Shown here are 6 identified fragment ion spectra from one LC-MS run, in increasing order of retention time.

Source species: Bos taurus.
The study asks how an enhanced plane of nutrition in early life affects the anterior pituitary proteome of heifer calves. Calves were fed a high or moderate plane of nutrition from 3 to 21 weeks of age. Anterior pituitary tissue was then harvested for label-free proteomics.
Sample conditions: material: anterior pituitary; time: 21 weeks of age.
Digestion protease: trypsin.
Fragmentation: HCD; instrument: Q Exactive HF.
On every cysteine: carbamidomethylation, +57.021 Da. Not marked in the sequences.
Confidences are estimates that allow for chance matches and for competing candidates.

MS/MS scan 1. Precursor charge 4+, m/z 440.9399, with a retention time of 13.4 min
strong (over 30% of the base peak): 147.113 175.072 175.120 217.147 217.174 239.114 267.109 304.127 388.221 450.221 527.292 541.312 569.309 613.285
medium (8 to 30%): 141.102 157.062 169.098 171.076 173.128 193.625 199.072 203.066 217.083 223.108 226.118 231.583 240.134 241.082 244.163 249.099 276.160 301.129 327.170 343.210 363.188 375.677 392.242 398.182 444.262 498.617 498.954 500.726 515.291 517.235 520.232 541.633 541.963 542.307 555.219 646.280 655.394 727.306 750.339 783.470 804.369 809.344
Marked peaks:
m/z 147.113: y1
m/z 175.072: a2
m/z 203.066: b2
m/z 276.160: y2
m/z 363.188: y3
m/z 375.677: y6++
m/z 398.182: b4-H2O
m/z 450.221: y4
m/z 500.726: y8++
m/z 520.232: y13+++
m/z 613.285: y5
m/z 750.339: y6
First choice: DSGRSEESYHYSSEK, probability 0.99
Source protein: Double-stranded RNA-specific adenosine deaminase (ADAR, A0AAA9S255); Protein positions: 602-616; Observed mass: 1759.730 Da
Likely also present: RVSPSKPASAPAVKPGSK/4 at m/z 441.76, with b3 343.210, y4 388.221, b5 527.292, b6 655.394, y8 783.470

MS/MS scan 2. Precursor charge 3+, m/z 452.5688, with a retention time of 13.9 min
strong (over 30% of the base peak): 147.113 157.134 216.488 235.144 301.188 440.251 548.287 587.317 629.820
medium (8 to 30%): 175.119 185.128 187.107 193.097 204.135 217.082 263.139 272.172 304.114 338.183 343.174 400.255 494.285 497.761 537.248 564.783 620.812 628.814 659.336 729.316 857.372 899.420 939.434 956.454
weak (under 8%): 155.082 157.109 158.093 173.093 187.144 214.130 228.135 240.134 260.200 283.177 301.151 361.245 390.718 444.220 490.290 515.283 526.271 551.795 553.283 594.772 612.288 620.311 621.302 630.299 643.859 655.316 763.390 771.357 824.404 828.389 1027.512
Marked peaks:
m/z 147.113: y1
m/z 187.107: y2-NH3
m/z 204.135: y2
m/z 228.135: b2
m/z 283.177: y3-H2O
m/z 301.188: y3
m/z 400.255: y4
m/z 515.283: y5
m/z 564.783: y11++
m/z 628.814: y12++
m/z 659.336: y7
m/z 771.357: y8-NH3
m/z 956.454: b9
First choice: VQRPSEGSDVPGK, probability 0.99
Source protein: Transport and Golgi organization protein 1 homolog (MIA3, Q0VC16); Protein positions: 818-830; Observed mass: 1354.685 Da

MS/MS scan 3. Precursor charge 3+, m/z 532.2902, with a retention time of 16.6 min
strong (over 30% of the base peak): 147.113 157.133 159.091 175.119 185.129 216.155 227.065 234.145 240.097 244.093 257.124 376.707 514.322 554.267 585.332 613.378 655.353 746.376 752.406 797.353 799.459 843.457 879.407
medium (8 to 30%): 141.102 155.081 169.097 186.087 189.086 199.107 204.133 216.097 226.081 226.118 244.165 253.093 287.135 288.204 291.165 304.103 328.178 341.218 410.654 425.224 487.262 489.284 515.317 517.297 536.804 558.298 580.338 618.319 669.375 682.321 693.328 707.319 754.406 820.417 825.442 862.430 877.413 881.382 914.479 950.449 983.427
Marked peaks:
m/z 159.091: b3++
m/z 175.119: y1
m/z 199.107: b2-NH3
m/z 226.118: int PAG
m/z 328.178: y7++
m/z 376.707: y8++
m/z 487.262: y5
m/z 517.297: b5
m/z 558.298: y6
m/z 655.353: y7
m/z 752.406: y8
m/z 754.406: b8-H2O
m/z 825.442: b9-H2O
m/z 843.457: b9
First choice: KSTTVPGTAPPAGAPSR, probability 0.90
Source protein: Microtubule-associated protein 4 (MAP4, P36225); Protein positions: 818-834; Observed mass: 1593.849 Da

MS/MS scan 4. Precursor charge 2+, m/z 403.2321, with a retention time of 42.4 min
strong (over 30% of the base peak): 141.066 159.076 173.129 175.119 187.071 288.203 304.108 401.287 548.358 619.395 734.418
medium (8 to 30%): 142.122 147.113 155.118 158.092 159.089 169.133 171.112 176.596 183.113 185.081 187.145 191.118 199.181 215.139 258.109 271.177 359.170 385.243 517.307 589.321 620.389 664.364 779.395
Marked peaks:
m/z 158.092: y1-NH3
m/z 159.076: a2
m/z 175.119: y1
m/z 187.071: b2
m/z 258.109: b3
m/z 271.177: y2-NH3
m/z 288.203: y2
m/z 401.287: y3
m/z 548.358: y4
m/z 619.395: y5
m/z 734.418: y6
First choice: ADAFIIR, probability 0.99
Source protein: Cation-independent mannose-6-phosphate receptor (IGF2R, P08169); Protein positions: 1042-1048; Observed mass: 804.450 Da

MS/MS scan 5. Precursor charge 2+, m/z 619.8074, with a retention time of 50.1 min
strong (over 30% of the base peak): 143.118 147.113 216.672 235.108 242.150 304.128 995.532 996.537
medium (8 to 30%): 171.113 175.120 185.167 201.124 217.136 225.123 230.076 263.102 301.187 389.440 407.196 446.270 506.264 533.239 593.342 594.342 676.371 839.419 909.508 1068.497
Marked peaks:
m/z 143.118: a2
m/z 147.113: y1
m/z 171.113: b2
m/z 407.196: y3
m/z 506.264: y4
m/z 676.371: y6
m/z 839.419: y7
m/z 1068.497: y9
First choice: GLNDYAVVMEK, probability 0.99
Source protein: Calcyphosine like (CAPSL, F1MV68); Protein positions: 114-124; Observed mass: 1237.600 Da

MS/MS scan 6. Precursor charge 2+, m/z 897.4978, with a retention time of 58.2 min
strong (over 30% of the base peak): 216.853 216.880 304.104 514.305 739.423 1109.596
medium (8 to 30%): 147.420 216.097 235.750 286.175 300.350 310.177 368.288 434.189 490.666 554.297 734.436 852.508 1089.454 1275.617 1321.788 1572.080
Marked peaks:
m/z 514.305: y4
m/z 554.297: b6-H2O
m/z 739.423: y6
m/z 852.508: y7
m/z 1109.596: y9
First choice: GSISQVIEQLPQPNRK, probability 0.90
Source protein: TP53-binding protein 1 (TP53BP1, E1BDS6); Protein positions: 107-122; Observed mass: 1792.981 Da